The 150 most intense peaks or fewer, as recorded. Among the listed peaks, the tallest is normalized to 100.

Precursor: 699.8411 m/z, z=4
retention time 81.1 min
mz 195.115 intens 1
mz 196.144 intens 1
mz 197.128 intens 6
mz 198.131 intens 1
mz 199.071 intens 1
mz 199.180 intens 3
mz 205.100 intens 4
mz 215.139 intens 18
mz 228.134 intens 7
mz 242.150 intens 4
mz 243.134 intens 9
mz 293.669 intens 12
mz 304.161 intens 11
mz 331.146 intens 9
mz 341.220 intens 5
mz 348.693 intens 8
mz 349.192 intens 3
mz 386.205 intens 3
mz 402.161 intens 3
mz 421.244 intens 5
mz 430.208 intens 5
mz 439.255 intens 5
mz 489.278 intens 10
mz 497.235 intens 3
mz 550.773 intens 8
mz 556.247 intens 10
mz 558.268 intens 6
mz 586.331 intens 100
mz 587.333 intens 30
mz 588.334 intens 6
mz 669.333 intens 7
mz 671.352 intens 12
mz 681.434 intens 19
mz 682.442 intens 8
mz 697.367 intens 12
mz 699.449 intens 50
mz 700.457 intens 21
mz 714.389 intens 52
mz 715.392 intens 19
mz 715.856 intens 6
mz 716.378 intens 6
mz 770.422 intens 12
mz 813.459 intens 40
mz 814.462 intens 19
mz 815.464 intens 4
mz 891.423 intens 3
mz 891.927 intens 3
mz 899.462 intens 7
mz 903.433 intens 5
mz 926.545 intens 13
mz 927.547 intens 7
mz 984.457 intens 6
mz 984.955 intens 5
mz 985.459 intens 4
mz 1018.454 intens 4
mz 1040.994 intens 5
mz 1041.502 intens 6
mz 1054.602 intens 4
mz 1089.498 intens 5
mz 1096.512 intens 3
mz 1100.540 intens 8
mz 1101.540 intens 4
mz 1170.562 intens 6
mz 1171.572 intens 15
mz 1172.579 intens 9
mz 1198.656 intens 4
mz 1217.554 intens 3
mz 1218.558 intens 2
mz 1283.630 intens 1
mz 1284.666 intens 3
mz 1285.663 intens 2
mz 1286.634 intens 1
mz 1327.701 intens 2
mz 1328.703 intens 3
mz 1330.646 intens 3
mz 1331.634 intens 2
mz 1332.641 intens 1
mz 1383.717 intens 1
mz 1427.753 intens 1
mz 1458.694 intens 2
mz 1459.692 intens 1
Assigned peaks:
y(2) +ER 304.161
y(4) +HD 556.247
y(5) +I 669.333
y(7) +SF 903.433
y(8) +D 1018.454
y(9) +A 1089.498
y(10) +Q 1217.554
y(11) +L 1330.646
y(12) +Q 1458.694
y(14)++ +WH 891.423
y(16)++ +AD 984.457
y(17)++ +L 1040.994
y(19)++ +MQ 1170.562
b(2) +EL 243.134
y(3)-NH3 402.161
y(18)-NH3++ 1096.512
b(4)-H2O 439.255
a(2) 215.139
y(14)++ iso1 891.927
y(16)++ iso1 984.955
y(16)++ iso2 985.459
y(17)++ iso1 1041.502
y(10) iso1 1218.558
y(12) iso1 1459.692
Leading candidate: ELLTMQLADWHQLQADSFIHDER
Posterior probability: 99%
Could also be: nothing close
Modifications: none | Calculated monoisotopic mass: 2795.3337 Da | Bond coverage: 14 of 22 | Taxon: Mus musculus | Neutral mass: 2795.335 Da | Stretches of unproven order: E1-L2, L3-T4, M5-Q6, A8-D9, W10-H11, S17-F18, H20-D21, E22-R23

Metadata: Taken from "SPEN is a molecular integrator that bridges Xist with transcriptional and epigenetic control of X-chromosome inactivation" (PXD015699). In terms of species, the sample is from Mus musculus. Recorded for this sample: material: nuclear extract; extract: GFP-trap immunoprecipitate. Protein digestion was performed with trypsin. The mass spectrometer used was Q Exactive HF-X, with HCD as the fragmentation method.